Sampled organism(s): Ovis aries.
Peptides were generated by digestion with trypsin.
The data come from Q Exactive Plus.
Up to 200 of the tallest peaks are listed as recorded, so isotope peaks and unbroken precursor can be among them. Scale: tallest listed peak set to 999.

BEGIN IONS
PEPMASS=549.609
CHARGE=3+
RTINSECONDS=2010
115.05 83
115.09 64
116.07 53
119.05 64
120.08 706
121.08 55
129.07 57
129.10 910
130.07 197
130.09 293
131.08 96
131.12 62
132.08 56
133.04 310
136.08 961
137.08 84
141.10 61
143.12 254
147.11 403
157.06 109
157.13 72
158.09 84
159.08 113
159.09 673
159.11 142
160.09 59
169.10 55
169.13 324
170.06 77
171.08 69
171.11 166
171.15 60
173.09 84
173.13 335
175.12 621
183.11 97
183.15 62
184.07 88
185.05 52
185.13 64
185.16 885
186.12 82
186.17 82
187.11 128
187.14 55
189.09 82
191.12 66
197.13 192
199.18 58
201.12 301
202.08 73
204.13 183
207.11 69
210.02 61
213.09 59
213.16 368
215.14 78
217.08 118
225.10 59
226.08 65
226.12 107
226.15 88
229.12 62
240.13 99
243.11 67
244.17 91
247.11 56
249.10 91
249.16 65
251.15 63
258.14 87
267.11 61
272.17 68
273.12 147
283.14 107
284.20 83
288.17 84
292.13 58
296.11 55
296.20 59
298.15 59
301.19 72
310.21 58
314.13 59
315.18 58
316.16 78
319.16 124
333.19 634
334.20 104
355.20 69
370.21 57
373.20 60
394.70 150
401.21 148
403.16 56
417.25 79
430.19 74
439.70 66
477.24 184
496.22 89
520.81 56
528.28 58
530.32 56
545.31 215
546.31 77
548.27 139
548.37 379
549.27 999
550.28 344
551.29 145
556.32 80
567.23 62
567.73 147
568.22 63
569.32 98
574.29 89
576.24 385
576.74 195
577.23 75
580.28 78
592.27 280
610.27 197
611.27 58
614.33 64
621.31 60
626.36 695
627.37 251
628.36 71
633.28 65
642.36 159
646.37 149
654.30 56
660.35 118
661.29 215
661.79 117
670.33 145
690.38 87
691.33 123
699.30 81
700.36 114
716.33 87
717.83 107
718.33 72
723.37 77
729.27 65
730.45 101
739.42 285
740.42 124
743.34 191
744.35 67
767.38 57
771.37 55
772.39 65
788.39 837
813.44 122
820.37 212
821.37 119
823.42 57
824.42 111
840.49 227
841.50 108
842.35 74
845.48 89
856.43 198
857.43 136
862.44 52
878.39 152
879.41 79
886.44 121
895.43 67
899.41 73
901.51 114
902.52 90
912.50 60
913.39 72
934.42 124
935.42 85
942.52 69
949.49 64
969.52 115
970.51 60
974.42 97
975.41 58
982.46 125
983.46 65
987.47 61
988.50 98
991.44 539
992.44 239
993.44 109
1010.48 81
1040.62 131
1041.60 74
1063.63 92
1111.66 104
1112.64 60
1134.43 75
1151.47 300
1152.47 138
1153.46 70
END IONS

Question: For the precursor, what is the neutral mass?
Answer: First m/z − 1.00728, then × 3: 1645.805 Da.

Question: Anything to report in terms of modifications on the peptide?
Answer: Yes, as follows: carbamidomethylation on C6 and carbamidomethylation on C9.

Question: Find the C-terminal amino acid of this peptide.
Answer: Arginine [R].

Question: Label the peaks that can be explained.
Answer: 133.04 Imm-C(cam), 158.09 y1-NH3, 175.12 y1, 185.16 a2, 186.17 a2 M+1, 213.16 b2, 284.20 int. LGL, 417.25 y3, 496.22 y8(2+), 528.28 y4-NH3, 545.31 y4, 567.23 y9-H2O(2+), 567.73 y9-NH3(2+), 576.24 y9(2+), 576.74 y9(2+) M+1, 660.35 y5, 661.29 y11(2+), 661.79 y11(2+) M+1, 717.83 y12(2+), 718.33 y12(2+) M+1, 820.37 y6, 934.42 y7, 935.42 y7 M+1, 974.42 y8-NH3, 975.41 y8-NH3 M+1, 987.47 b9, 991.44 y8, 992.44 y8 M+1, 993.44 y8 M+2, 1134.43 y9-NH3, 1151.47 y9, 1152.47 y9 M+1

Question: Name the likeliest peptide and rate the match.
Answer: LVLGLC[+57.0215]GNC[+57.0215]DQNKR, probability 0.99